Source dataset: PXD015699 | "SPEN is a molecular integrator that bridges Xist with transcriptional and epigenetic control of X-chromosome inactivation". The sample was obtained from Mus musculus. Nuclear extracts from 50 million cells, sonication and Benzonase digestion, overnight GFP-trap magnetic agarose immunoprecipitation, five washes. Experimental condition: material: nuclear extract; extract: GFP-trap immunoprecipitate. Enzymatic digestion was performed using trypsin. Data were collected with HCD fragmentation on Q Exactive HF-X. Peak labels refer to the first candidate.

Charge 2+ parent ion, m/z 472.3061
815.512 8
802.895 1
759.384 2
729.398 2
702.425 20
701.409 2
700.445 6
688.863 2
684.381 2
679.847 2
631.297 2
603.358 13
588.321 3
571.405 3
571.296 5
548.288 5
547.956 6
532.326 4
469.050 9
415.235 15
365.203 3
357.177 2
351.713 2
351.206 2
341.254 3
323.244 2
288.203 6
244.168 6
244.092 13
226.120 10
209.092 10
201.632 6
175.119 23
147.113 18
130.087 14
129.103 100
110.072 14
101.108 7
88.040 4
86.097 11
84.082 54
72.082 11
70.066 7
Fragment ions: 175.12 [y1], 532.33 [y5], 603.36 [y6], 702.43 [y7], 351.71 [y7 2+], 815.51 [y8], 341.25 [b3], 323.24 [b3-H2O], 101.11 [a1], 72.08 [immonium V], 84.08 [immonium K-NH3], 86.10 [immonium L/I]
Suggested sequence: KLVAATGKR
How sure: firm, 99%
Next best: none close
Mods: none | Molecular formula: C41H78N14O11 | Theoretical neutral mass: 942.5974 Da | Intensity explained: 36% | From protein: Peroxisomal 2,4-dienoyl-CoA reductase [(3E)-enoyl-CoA-producing] (Decr2, Q9WV68) | Taxon: Mus musculus